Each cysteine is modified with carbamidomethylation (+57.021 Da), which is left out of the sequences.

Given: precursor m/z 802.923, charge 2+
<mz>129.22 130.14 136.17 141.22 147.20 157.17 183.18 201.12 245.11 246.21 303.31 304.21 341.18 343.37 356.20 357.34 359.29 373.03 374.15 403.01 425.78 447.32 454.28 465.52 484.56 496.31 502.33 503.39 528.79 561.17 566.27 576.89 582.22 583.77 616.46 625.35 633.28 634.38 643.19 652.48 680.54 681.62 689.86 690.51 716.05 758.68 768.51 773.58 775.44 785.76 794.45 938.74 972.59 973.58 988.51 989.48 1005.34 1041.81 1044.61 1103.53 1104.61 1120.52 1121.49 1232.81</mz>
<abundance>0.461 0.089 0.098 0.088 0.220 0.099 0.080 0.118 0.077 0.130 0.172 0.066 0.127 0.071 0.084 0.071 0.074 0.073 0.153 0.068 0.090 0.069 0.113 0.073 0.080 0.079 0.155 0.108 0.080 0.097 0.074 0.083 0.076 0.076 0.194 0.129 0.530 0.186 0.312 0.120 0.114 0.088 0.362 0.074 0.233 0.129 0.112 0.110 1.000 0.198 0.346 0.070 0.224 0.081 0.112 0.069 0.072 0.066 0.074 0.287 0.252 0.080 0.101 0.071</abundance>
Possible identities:
#1 RPYTDGLNADKAGVK: 0.99
Molecular formula: C69H113N21O23 | Calculated mass: 1603.8318 Da | Share of listed intensity explained: 51% | Bonds covered: 8 of 14 | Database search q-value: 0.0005 | Precursor neutral mass: 1603.831 Da | Residues whose order the peaks leave open: R1-D5, L7-A9
Fragment assignments: {"a1+": 129.22, "immonium Y": 136.17, "y1+": 147.20, "y2+": 246.21, "y3+": 303.31, "y4-H2O+": 356.20, "y4+": 374.15, "y5+": 502.33, "b11++ or b5-NH3+": 616.46, "b5+": 633.28, "b5+ M+1": 634.38, "b13++": 680.54, "b6+": 690.51, "y14-H2O++": 716.05, "a7+": 775.44, "y10+": 972.59, "y10+ M+1": 973.58, "b9+": 988.51, "b9+ M+1": 989.48, "b10+": 1103.53, "b10+ M+1": 1104.61}

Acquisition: Derived from Flavobacterium sp. 316. Digest: trypsin. Measurements were performed with Orbitrap Fusion ETD as the instrument. Fragment masses are of low resolution, good to about 0.5 m/z.